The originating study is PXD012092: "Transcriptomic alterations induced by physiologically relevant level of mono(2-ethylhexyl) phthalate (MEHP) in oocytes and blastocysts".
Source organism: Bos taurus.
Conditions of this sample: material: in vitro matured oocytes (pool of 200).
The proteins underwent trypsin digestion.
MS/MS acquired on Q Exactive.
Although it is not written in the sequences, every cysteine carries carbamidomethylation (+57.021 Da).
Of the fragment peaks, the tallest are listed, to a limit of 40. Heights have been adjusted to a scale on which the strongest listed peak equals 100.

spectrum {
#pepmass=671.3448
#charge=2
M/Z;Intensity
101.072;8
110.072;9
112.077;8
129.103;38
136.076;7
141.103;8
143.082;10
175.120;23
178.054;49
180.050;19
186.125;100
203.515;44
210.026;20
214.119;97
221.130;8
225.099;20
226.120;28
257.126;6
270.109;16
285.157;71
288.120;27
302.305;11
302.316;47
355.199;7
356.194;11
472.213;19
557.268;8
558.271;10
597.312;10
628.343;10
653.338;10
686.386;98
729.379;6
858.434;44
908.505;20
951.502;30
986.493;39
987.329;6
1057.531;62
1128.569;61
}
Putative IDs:
#1 NVAAQGDPEATLR (firm)
Elemental formula: C55H92N18O21; Calculated mass: 1340.6684 Da; Intensity explained: 57%; Cleavages seen: 6 of 12; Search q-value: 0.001; Organism: Bos taurus; Stretches of unproven order: N1-V2, G6-D7, P8-L12
Annotated peaks:
175.120: y1
686.386: y6
858.434: y8
986.493: y9
1057.531: y10
1128.569: y11
214.119: b2
285.157: b3
356.194: b4
186.125: a2
143.082: int. AA
257.126: int. AQG
270.109: int. GDP
101.072: immonium Q